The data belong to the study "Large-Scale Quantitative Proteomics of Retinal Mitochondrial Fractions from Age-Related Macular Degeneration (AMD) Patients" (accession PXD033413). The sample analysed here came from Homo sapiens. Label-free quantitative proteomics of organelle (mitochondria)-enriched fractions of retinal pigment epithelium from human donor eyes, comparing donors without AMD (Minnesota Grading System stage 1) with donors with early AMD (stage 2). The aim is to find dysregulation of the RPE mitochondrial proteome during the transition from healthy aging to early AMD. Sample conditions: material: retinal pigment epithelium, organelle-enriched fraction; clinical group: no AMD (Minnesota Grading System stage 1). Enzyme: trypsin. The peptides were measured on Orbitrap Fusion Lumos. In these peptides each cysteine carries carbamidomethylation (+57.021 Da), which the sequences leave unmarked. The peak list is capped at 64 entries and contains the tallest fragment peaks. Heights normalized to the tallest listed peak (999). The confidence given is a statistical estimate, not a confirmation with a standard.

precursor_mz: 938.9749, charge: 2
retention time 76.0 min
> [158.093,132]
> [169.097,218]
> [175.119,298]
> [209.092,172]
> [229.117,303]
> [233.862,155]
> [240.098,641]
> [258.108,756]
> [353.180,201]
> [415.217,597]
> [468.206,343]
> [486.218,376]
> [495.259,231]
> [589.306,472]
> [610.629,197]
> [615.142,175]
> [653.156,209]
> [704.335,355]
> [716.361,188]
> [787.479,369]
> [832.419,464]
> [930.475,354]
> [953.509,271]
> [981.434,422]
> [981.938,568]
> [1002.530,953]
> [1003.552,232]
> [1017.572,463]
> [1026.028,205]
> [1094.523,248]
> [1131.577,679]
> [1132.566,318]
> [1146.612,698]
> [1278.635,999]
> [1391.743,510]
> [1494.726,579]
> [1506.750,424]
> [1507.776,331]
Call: EQIDIFEGIKDSQAQR - 0.99
Mods: none; Elemental formula: C80H129N23O29; Theoretical neutral mass: 1875.9327 Da; Mass error: +1.4 ppm; Intensity explained: 55%; Backbone bonds with an ion: 10 of 15; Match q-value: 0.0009; Protein match: Succinate--CoA ligase [GDP-forming] subunit beta, mitochondrial (SUCLG2, Q96I99); Protein positions: 191-206; Protein's organism: Homo sapiens; Measured neutral mass: 1875.935 Da; Residues whose order the peaks leave open: E1-Q2, G8-I9, S12-Q15
Explained peaks: y1 (175.12); y5 (589.31); y6 (704.34); y7 (832.42); y9 (1002.53); y10 (1131.58); y11 (1278.64); y12 (1391.74); y13 (1506.75); b2 (258.11); b4 (486.22); y1-NH3 (158.09); b2-H2O (240.10); b3-H2O (353.18); b4-H2O (468.21); p-NH3++ (930.48); int(ID) (229.12)